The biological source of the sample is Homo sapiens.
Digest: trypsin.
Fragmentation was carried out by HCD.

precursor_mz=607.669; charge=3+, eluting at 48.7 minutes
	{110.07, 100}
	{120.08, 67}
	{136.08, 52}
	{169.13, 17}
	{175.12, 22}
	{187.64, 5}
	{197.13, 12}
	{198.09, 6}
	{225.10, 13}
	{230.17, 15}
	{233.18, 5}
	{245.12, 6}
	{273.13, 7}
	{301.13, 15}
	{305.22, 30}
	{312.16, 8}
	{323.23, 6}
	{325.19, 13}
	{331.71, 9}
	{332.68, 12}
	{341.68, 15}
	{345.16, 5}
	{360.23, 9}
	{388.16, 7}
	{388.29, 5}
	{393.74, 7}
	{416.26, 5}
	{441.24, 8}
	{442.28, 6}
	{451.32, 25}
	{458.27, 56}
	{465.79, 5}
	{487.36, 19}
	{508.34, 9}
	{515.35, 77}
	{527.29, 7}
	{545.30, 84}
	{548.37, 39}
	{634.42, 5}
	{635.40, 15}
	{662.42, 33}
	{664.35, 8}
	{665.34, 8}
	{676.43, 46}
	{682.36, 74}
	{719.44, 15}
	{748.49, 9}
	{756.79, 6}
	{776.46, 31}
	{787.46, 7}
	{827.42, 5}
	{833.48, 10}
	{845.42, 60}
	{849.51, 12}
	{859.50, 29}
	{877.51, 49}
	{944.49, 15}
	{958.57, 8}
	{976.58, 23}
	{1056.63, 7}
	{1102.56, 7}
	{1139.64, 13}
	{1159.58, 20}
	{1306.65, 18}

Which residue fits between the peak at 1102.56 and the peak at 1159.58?
It works out to 57.02, which fits glycine (G) (residue mass 57.02).

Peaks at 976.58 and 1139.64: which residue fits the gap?
It works out to 163.06, which fits tyrosine (Y) (residue mass 163.06).

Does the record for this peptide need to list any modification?
Yes, report a TMTpro tag on the N-terminus.

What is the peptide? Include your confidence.
[+304.2071]-PIFGGTVYHSPVSR
Chance of being right: 99%
Close rivals: none close

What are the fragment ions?
- 175.12: y1
- 458.27: y4
- 545.30: y5
- 682.36: y6
- 341.68: y6(2+)
- 845.42: y7
- 944.49: y8
- 1102.56: y10
- 1159.58: y11
- 1306.65: y12
- 515.35: b2
- 662.42: b3
- 719.44: b4
- 776.46: b5
- 877.51: b6
- 976.58: b7
- 1139.64: b8
- 245.12: y2-17
- 441.24: y4-17
- 527.29: y5-18
- 664.35: y6-18
- 665.34: y6-17
- 332.68: y6-18(2+)
- 827.42: y7-18
- 859.50: b6-18
- 958.57: b7-18
- 487.36: a2
- 634.42: a3
- 849.51: a6
- 169.13: internal-PV-28
- 197.13: internal-PV
- 225.10: internal-HS
- 273.13: internal-YH-28
- 301.13: internal-YH
- 388.16: internal-YHS
- 110.07: Imm-H
- 120.08: Imm-F
- 136.08: Imm-Y
- 305.22: tag ion

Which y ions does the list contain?
y1, y4, y5, y6, y7, y8, y10, y11 and y12.

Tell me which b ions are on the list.
b2, b3, b4, b5, b6, b7 and b8.

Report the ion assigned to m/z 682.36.
m/z 682.36: y6, the last 6 residues (HSPVSR), charge 1+.

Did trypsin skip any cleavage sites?
None present.